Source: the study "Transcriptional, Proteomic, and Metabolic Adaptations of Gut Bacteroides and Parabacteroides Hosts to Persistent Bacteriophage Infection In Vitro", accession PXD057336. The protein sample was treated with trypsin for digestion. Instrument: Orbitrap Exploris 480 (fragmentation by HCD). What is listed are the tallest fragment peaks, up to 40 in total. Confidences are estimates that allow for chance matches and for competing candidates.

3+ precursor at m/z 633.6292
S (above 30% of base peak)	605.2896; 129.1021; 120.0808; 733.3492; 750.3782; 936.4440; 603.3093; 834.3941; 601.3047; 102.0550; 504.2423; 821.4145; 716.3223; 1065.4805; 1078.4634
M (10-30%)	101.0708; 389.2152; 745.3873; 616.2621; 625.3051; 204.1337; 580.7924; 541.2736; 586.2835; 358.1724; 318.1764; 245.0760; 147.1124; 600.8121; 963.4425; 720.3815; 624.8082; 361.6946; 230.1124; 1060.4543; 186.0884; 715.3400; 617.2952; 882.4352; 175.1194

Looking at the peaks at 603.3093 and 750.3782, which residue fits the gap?
The spacing of 147.0689 matches phenylalanine (F), whose residue mass is 147.0684.

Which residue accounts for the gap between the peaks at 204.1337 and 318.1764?
The difference is 114.0427, which corresponds to asparagine (N), residue mass 114.0429.

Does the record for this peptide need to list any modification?
No, nothing to report.

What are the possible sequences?
KTTTGNFADETQTDANGK - 99%

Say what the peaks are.
- y1 +K, 147.1124
- y2 +G, 204.1337
- y3 +N, 318.1764
- y4 +A, 389.2152
- y5 +D, 504.2423
- y6 +T, 605.2896
- y7 +Q, 733.3492
- y8 +T, 834.3941
- y9 +E, 963.4425
- y10 +D, 1078.4634
- b6, 603.3093
- b7 +F, 750.3782
- b8 +A, 821.4145
- b9 +D, 936.4440
- b10 +E, 1065.4805
- y1-H2O, 129.1021
- y7-H2O, 715.3400
- y7-NH3, 716.3223
- y7-H2O 2+, 358.1724
- y10-H2O, 1060.4543
- b6-NH3, 586.2835
- int. AN, 186.0884
- int. TQ, 230.1124
- int. DE, 245.0760
- imm Q, 101.0708
- imm E, 102.0550
- imm F, 120.0808

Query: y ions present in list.
y1, y2, y3, y4, y5, y6, y7, y8, y9 and y10.

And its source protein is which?
Cell surface protein (BILFYP9_03248, A0A6N2WDJ3, Bacteroides intestinalis), residues 370 to 387; it is shared, with other genes numbering 5.

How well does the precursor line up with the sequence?
Error +0.2 ppm vs. calculated m/z 633.6291.

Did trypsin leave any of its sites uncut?
1 altogether: after K1.